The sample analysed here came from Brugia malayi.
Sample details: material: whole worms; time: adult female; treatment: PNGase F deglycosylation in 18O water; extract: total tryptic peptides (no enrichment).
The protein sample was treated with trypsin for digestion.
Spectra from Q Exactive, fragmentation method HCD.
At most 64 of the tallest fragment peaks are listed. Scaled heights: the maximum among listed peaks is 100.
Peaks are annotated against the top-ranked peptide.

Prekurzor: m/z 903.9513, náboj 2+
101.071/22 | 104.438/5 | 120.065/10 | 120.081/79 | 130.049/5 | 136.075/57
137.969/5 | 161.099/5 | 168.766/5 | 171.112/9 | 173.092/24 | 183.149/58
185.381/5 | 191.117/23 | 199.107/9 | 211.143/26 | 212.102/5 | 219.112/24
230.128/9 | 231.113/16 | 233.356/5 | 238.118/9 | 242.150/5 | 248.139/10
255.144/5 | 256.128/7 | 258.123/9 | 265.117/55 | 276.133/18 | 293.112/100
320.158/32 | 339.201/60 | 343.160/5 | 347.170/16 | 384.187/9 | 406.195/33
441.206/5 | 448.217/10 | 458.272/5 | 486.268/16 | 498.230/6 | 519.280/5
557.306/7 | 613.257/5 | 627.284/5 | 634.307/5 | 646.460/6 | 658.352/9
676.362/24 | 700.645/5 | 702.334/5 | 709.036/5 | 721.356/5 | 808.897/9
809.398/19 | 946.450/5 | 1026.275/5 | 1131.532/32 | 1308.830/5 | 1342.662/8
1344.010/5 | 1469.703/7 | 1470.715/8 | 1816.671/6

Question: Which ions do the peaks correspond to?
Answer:
y1 +T: 120.065
y6: 676.362
b2 +YE: 293.112
b3 +I: 406.195
b4 +L: 519.280
b5 +D: 634.307
b9: 946.450
b11 +GQ: 1131.532
y2-H2O: 173.092
y3-H2O: 320.158
y4-H2O: 448.217
y6-H2O: 658.352
a2: 265.117
int PT-CO: 171.112
int PI-CO: 183.149
int FA-CO: 191.117
int PT: 199.107
int PI: 211.143
int GGP: 212.102
int FA: 219.112
int GPT-H2O: 238.118
int IQ: 242.150
int QF-CO: 248.139
int GPT: 256.128
int QF: 276.133
int QPI: 339.201
int LDGG: 343.160
int QFA: 347.170
int PTGQ: 384.187
int PIQF: 486.268
int PIQFA: 557.306
imm(Q): 101.071
imm(F): 120.081
imm(Y): 136.075

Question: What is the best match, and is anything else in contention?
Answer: YEILDGGPTGQPIQFAT [secure, 99%]

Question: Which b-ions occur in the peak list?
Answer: b2, b3, b4, b5, b9 and b11.

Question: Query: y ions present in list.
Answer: y1 and y6.

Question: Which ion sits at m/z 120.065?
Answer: The ion observed at m/z 120.065 is y1. It represents the last residue (T), charge 1+.

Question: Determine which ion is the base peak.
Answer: The peak at m/z 293.112 is assigned to b2, which represents the first 2 residues (YE), charge 1+.